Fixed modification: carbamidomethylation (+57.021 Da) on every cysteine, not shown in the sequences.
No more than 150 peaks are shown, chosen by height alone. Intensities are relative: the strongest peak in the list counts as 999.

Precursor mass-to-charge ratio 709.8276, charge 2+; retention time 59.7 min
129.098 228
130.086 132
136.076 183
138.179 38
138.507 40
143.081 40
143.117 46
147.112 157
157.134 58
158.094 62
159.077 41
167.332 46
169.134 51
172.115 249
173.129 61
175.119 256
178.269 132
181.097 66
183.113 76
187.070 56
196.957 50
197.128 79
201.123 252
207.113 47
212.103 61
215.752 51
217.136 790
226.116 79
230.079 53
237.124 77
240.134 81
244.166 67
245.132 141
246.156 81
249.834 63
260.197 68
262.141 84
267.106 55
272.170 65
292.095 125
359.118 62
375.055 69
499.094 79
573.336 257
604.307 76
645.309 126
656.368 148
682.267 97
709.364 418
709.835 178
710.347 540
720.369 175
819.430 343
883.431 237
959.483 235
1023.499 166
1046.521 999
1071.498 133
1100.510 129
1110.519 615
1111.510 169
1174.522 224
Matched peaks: y1 (175.119) | y5 (573.336) | y6 (720.369) | y7 (883.431) | y10 (1174.522) | b2 (245.132) | y1-NH3 (158.094) | y6-CH4SO (656.368) | y7-CH4SO (819.430) | y9-CH4SO (1023.499) | y10-CH4SO (1110.519) | a2 (217.136) | int(SGM[+15.9949]) (292.095) | immonium Y (136.076)
Leading candidate: MISGM[+15.9949]YM[+15.9949]GEIVR, probability 0.90
Modified residues: oxidation on M5 and oxidation on M7; Elemental formula: C59H99N15O19S3; Error: +0.2 ppm; Intensity explained: 38%; Cleavages seen: 5 of 11; Residues whose order the peaks leave open: M1-I2, S3-M5, G8-V11

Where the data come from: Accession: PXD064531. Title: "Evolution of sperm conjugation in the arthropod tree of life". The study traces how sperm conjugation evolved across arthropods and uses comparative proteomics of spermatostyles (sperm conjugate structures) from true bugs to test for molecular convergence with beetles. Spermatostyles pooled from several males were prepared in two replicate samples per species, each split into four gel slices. Experimental condition: organism: Cuerna striata; material: spermatostyles (pooled from several males); extract: SDS-PAGE gel slice, in-gel tryptic digest; fraction: gel slice 2. Proteolysis: trypsin. MS used: Orbitrap Fusion Lumos.